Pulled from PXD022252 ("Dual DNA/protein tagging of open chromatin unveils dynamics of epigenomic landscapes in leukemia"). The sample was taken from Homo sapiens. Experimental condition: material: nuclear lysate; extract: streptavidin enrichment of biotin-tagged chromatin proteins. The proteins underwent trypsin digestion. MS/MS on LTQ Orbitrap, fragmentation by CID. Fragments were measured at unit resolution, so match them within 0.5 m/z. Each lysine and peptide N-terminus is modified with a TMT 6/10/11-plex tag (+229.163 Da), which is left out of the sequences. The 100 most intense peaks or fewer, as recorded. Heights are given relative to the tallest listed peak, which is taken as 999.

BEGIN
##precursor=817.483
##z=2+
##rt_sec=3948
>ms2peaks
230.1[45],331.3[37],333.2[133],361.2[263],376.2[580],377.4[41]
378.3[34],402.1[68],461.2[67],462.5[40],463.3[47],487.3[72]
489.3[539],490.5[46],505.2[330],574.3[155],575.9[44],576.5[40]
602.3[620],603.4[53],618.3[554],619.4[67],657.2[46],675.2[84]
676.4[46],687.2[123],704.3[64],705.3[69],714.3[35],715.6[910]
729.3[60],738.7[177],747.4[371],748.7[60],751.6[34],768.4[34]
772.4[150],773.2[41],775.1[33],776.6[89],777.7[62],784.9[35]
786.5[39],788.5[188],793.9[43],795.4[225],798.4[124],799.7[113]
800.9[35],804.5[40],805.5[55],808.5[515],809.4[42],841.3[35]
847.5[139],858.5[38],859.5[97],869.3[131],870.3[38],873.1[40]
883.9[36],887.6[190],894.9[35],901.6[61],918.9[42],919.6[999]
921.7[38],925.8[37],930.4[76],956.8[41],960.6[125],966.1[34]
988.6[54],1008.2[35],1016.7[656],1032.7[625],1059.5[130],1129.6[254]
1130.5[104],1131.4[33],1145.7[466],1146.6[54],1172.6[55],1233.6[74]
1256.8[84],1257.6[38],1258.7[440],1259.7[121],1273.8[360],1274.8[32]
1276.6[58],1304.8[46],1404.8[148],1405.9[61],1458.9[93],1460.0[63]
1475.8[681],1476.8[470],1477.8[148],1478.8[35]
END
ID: MQLLTAEIEK [0.99]
Molecular formula: C67[13C]8H130N14[15N]2O21S
Calculated mass: 1632.9526 Da
Bond coverage: 8 of 9
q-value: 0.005
Protein's organism: Homo sapiens
Cleavage: one end was not made by the enzyme
Residues the ladder does not order: T5-A6
Assigned peaks:
376.2,y1
505.2,y2
618.3,y3
747.4,y4
919.6,y6
1032.7,y7
1145.7,y8
1273.8,y9
361.2,b1
489.3,b2
602.3,b3
715.6,b4
887.6,b6
1016.7,b7
1129.6,b8
1258.7,b9
487.3,y2-18
901.6,y6-18
1256.8,y9-17
798.4,b5-18
869.3,b6-18
333.2,a1
461.2,a2
574.3,a3
687.2,a4
788.5,a5
859.5,a6
808.5,parent-18^2
603.4,b3 isotope
619.4,y3 isotope
870.3,b6-18 isotope
1130.5,b8 isotope
1146.6,y8 isotope
1257.6,y9-17 isotope
1259.7,b9 isotope
1274.8,y9 isotope